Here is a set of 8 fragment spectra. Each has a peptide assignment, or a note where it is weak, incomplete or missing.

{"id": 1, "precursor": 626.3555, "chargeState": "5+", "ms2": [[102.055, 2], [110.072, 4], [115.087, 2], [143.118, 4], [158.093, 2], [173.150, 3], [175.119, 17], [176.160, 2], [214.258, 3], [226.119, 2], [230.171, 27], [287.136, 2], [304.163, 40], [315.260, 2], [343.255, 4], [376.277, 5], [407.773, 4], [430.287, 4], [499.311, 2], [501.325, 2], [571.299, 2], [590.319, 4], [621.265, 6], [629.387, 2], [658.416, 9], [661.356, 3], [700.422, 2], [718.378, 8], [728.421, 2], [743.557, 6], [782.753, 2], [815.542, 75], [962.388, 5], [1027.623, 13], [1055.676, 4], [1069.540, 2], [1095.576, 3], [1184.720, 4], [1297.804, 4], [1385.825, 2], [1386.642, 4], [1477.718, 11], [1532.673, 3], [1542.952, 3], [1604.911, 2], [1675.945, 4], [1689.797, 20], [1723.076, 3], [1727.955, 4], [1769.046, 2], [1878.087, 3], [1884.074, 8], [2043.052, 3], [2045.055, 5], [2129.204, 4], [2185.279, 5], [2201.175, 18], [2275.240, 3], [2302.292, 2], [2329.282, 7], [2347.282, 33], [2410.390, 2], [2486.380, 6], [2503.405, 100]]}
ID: (tmt)-ISC(cam)AGPQTYK(tmt)EHLEGQK(tmt)HK(tmt)
Match probability: 90%
Competing matches: -
Elemental formula: C127[13C]16H231N33[15N]4O38S
Backbone bonds with an ion: 10 of 18
Explained peaks: 102.06 is imm E; 110.07 is imm H; 230.17 is intact tag; 315.26 is a(1); 343.26 is b(1); 376.28 is y(1); 430.29 is b(2); 590.32 is b(3); 661.36 is b(4); 718.38 is b(5); 1055.68 is y(5); 1184.72 is y(6); 1297.80 is y(7); 2185.28 is y(12); 2410.39 is y(14)

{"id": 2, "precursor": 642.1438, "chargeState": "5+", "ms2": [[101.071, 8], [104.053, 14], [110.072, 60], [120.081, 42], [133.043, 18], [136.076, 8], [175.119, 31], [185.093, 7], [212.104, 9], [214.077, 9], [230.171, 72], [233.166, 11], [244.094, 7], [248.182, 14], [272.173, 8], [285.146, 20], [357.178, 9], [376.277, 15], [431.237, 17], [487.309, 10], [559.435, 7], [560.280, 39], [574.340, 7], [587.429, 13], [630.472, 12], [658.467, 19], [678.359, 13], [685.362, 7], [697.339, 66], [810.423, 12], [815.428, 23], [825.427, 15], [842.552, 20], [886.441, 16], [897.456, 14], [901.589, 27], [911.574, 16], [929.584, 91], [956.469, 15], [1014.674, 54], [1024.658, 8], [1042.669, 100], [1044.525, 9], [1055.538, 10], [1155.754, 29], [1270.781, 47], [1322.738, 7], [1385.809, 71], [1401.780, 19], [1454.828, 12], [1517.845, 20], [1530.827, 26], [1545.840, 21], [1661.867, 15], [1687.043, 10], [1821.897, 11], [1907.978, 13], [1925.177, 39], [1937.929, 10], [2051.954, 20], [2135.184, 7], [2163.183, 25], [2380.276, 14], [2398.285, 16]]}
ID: (tmt)-K(tmt)APSSLIDDC(cam)MEK(tmt)FSLHEQQR
Match probability: 99%
Competing matches: -
Elemental formula: C130[13C]12H231N34[15N]3O42S2
Backbone bonds with an ion: 18 of 20
Explained peaks: 101.07 is imm Q; 104.05 is imm M; 110.07 is imm H; 120.08 is imm F; 133.04 is imm C(cam); 175.12 is y(1); 185.09 is int. PS; 230.17 is intact tag; 431.24 is y(3); 487.31 is int. EK(tmt); 559.44 is a(1); 560.28 is y(4); 587.43 is b(1); 630.47 is a(2); 658.47 is b(2); 697.34 is y(5); 810.42 is y(6); 842.55 is b(4); 897.46 is y(7); 901.59 is a(5); 911.57 is b(5)-H2O; 929.58 is b(5); 1014.67 is a(6); 1024.66 is b(6)-H2O; 1042.67 is b(6); 1044.53 is y(8); 1155.75 is b(7); 1270.78 is b(8); 1385.81 is b(9); 1401.78 is y(9); 1517.85 is a(10); 1530.83 is y(10); 1545.84 is b(10); 1661.87 is y(11); 1821.90 is y(12); 2051.95 is y(14); 2135.18 is a(13); 2163.18 is b(13); 2380.28 is b(15)-NH3

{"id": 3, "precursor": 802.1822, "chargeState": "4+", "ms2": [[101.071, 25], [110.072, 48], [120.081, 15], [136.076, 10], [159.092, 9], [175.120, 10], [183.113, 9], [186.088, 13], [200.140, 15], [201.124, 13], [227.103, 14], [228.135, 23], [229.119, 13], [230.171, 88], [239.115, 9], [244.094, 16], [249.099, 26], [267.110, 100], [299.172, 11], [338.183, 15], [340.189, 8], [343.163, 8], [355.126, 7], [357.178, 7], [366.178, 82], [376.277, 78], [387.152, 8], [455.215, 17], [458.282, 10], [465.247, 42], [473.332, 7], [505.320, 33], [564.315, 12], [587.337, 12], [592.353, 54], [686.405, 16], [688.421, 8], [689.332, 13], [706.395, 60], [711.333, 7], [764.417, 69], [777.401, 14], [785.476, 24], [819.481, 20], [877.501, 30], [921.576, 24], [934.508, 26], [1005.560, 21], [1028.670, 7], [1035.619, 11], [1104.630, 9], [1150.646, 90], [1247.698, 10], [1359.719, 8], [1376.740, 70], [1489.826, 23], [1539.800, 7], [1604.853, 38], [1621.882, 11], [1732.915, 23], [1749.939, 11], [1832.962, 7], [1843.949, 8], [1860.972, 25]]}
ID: (ac)-SHVVVK(tmt)NDPELDQQLANLDLNSEK(tmt)
Match probability: 99%
Competing matches: -
Elemental formula: C133[13C]8H231N35[15N]2O47
Backbone bonds with an ion: 19 of 23
Explained peaks: 101.07 is imm Q; 110.07 is imm H; 186.09 is int. AN; 200.14 is int. NL-CO; 201.12 is int. LD-CO; 227.10 is int. PE; 228.14 is int. NL; 229.12 is int. LD; 230.17 is intact tag; 239.12 is a(2); 244.09 is int. DQ; 249.10 is b(2)-H2O; 267.11 is b(2); 299.17 is int. LAN; 338.18 is a(3); 340.19 is int. PEL; 343.16 is int. NLD; 357.18 is int. LDQ; 366.18 is b(3); 376.28 is y(1); 455.22 is int. DPEL; 465.25 is b(4); 505.32 is y(2); 564.32 is b(5); 587.34 is int. K(tmt)ND; 592.35 is y(3); 686.41 is int. VK(tmt)ND; 706.40 is y(4); 711.33 is int. PELDQQ; 819.48 is y(5); 921.58 is b(6); 934.51 is y(6); 1035.62 is b(7); 1150.65 is b(8); 1247.70 is b(9); 1359.72 is b(10)-NH3; 1376.74 is b(10); 1489.83 is b(11); 1604.85 is b(12); 1732.92 is b(13); 1843.95 is b(14)-NH3; 1860.97 is b(14)

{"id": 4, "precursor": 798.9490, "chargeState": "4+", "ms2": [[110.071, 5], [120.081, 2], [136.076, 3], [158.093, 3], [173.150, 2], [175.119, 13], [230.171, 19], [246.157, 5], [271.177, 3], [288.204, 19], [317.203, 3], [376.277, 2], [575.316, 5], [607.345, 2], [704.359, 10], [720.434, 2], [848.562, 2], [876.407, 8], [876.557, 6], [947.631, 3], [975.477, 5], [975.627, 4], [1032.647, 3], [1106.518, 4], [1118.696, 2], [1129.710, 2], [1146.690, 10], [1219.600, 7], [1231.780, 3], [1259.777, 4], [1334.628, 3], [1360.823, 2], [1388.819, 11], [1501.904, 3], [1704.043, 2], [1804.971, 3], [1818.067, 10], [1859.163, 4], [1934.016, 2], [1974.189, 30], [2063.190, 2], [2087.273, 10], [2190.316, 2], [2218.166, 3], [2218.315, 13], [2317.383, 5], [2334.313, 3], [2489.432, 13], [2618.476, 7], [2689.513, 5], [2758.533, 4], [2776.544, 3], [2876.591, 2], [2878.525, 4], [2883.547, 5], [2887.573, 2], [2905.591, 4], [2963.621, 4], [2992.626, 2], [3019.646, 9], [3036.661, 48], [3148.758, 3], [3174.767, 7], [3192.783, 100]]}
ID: (tmt)-STTK(tmt)VGNIEIK(tmt)DLMVGDEASELR
Match probability: 99%
Competing matches: -
Elemental formula: C129[13C]12H241N32[15N]3O45S
Backbone bonds with an ion: 19 of 22
Explained peaks: 158.09 is y(1)-NH3; 175.12 is y(1); 230.17 is intact tag; 271.18 is y(2)-NH3; 288.20 is y(2); 317.20 is b(1); 575.32 is y(5); 704.36 is y(6); 848.56 is a(4); 876.41 is y(8); 876.56 is b(4); 947.63 is a(5); 975.48 is y(9); 975.63 is b(5); 1032.65 is b(6); 1106.52 is y(10); 1118.70 is a(7); 1146.69 is b(7); 1219.60 is y(11); 1231.78 is a(8); 1259.78 is b(8); 1334.63 is y(12); 1360.82 is a(9); 1388.82 is b(9); 1501.90 is b(10); 1804.97 is y(14); 1859.16 is b(11); 1934.02 is y(15); 1974.19 is b(12); 2087.27 is b(13); 2190.32 is a(14); 2218.17 is y(18); 2218.32 is b(14); 2317.38 is b(15); 2489.43 is b(17); 2618.48 is b(18); 2689.51 is b(19); 2758.53 is b(20)-H2O; 2776.54 is b(20); 2876.59 is y(22); 2887.57 is b(21)-H2O; 2905.59 is b(21); 3192.78 is parent

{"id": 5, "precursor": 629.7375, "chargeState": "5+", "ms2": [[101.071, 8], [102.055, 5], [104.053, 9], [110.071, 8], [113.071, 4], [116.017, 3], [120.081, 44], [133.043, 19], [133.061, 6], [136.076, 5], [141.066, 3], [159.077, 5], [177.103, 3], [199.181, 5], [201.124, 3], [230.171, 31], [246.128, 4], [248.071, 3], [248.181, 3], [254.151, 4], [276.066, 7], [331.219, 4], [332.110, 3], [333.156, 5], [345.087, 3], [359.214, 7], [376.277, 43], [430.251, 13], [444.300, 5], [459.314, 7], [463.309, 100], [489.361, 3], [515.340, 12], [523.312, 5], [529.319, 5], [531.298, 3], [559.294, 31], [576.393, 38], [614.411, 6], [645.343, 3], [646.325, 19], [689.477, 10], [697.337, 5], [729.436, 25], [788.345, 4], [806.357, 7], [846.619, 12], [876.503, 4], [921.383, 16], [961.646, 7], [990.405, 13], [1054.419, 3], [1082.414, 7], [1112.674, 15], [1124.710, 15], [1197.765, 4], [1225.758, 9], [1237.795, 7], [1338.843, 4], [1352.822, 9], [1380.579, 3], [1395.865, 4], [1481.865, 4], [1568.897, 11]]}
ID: (tmt)-GLEPEK(tmt)IIGATDSC(cam)GDLM(ox)FLM(ox)K(tmt)
Match probability: 90%
Competing matches: -
Elemental formula: C129[13C]12H233N28[15N]3O42S3
Backbone bonds with an ion: 7 of 21
Explained peaks: 102.06 is imm E; 104.05 is imm M; 120.08 is imm F; 133.04 is imm C(cam); 230.17 is intact tag; 376.28 is y(1); 459.31 is y(2)-CH4SO; 523.31 is y(2); 529.32 is b(3); 876.50 is b(13)-H2O++; 1112.67 is b(6); 1197.77 is a(7); 1225.76 is b(7); 1338.84 is b(8); 1395.87 is b(9)

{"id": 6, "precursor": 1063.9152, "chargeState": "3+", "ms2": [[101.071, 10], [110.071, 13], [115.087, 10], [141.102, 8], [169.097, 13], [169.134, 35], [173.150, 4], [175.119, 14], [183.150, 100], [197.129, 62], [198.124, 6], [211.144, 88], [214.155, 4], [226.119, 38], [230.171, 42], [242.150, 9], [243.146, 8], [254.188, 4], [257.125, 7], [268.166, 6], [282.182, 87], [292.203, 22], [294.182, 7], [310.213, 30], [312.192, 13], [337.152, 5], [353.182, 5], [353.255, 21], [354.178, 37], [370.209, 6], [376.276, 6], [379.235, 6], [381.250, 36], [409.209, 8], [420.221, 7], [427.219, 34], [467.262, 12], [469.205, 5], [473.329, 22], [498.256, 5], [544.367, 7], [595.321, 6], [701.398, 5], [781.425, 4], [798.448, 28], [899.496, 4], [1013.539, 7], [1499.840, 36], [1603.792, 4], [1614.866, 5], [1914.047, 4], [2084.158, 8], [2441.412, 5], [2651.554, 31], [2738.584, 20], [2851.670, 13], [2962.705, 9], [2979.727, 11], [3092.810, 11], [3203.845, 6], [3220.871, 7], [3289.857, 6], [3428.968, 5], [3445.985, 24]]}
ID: (tmt)-FELPGK(tmt)AAAMTDNTNVNYVRYK(tmt)
Match probability: 60%
Competing matches: -
Explained peaks: 230.17 is intact tag; 376.28 is y(1); 1499.84 is y(10); 1614.87 is y(11)

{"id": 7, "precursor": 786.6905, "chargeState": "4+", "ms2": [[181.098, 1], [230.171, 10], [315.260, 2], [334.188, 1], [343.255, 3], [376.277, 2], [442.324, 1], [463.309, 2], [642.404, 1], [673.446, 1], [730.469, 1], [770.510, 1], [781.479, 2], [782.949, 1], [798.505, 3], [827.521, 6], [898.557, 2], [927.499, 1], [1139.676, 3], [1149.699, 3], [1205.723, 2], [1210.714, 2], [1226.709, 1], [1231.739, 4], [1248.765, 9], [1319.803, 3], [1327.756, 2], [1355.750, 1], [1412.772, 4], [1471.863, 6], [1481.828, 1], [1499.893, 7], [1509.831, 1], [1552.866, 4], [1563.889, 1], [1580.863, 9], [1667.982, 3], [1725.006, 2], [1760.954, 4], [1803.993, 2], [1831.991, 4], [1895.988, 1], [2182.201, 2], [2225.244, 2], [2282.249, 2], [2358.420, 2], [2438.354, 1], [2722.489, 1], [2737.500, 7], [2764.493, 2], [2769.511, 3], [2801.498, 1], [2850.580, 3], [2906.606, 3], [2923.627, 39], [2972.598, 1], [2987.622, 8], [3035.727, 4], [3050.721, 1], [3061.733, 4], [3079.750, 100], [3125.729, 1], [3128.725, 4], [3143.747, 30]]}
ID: (tmt)-IVAERPGTNSTGPAPM(ox)APPRAPGPLSK(tmt)
Match probability: 99%
Competing matches: -
Elemental formula: C132[13C]8H233N37[15N]2O40S
Backbone bonds with an ion: 16 of 26
Explained peaks: 230.17 is intact tag; 315.26 is a(1); 343.26 is b(1); 376.28 is y(1); 442.32 is b(2); 463.31 is y(2); 642.40 is b(4); 673.45 is y(4); 730.47 is y(5); 770.51 is a(5); 781.48 is b(5)-NH3; 798.51 is b(5); 827.52 is y(6); 898.56 is y(7); 1231.74 is y(10)-NH3; 1248.77 is y(10); 1319.80 is y(11); 1327.76 is a(11); 1355.75 is b(11); 1412.77 is b(12); 1481.83 is a(13); 1499.89 is y(13)-CH4SO; 1509.83 is b(13); 1552.87 is a(14); 1563.89 is y(13); 1580.86 is b(14); 1667.98 is y(15)-CH4SO; 1725.01 is y(16)-CH4SO; 1760.95 is b(16)-CH4SO; 1831.99 is b(17)-CH4SO; 1895.99 is b(17); 2182.20 is b(20)-CH4SO; 2282.25 is y(22)-CH4SO; 2438.35 is y(23)-CH4SO; 2737.50 is y(26)-CH4SO; 2801.50 is y(26); 3143.75 is parent

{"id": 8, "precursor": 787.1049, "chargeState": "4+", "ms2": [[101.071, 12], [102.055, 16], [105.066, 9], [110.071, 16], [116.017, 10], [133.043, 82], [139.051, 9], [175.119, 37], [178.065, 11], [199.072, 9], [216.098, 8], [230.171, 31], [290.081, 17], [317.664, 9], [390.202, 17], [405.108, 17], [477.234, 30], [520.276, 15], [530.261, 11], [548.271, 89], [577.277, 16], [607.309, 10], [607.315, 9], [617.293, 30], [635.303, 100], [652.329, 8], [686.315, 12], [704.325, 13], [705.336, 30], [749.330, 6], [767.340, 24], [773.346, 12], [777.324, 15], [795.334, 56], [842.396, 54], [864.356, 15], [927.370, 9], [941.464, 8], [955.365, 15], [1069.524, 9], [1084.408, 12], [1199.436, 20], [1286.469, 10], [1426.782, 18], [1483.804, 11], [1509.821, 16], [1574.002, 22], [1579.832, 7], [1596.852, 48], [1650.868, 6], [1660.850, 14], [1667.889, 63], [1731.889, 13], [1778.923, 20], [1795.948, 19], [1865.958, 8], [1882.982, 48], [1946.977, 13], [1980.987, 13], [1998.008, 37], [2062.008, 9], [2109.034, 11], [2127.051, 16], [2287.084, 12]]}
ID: (tmt)-C(cam)SASC(cam)C(cam)EDSQASM(ox)K(tmt)QVHQC(cam)IER
Match probability: 99%
Competing matches: -
Elemental formula: C117[13C]8H207N37[15N]2O45S5
Backbone bonds with an ion: 18 of 21
Explained peaks: 101.07 is imm Q; 102.06 is imm E; 110.07 is imm H; 133.04 is imm C(cam); 175.12 is y(1); 216.10 is int. SQ; 230.17 is intact tag; 290.08 is int. C(cam)E; 390.20 is b(1); 405.11 is int. C(cam)ED; 477.23 is b(2); 520.28 is a(3); 530.26 is b(3)-H2O; 548.27 is b(3); 577.28 is y(4); 607.31 is a(4); 617.29 is b(4)-H2O; 635.30 is b(4); 705.34 is y(5); 767.34 is a(5); 777.32 is b(5)-H2O; 795.33 is b(5); 842.40 is y(6); 927.37 is a(6); 941.46 is y(7); 955.37 is b(6); 1069.52 is y(8); 1084.41 is b(7); 1199.44 is b(8); 1286.47 is b(9); 1426.78 is y(9); 1509.82 is y(10)-CH4SO; 1596.85 is y(11)-CH4SO; 1660.85 is y(11); 1667.89 is y(12)-CH4SO; 1731.89 is y(12); 1795.95 is y(13)-CH4SO; 1882.98 is y(14)-CH4SO; 1946.98 is y(14); 1998.01 is y(15)-CH4SO; 2062.01 is y(15); 2127.05 is y(16)-CH4SO; 2287.08 is y(17)-CH4SO

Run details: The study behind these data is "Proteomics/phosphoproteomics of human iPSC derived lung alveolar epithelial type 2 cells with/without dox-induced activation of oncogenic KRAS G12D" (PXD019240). Species: Homo sapiens. The protease here was trypsin. Run on Q Exactive HF-X. The software merged each recognised isotope cluster into one peak at charge 1.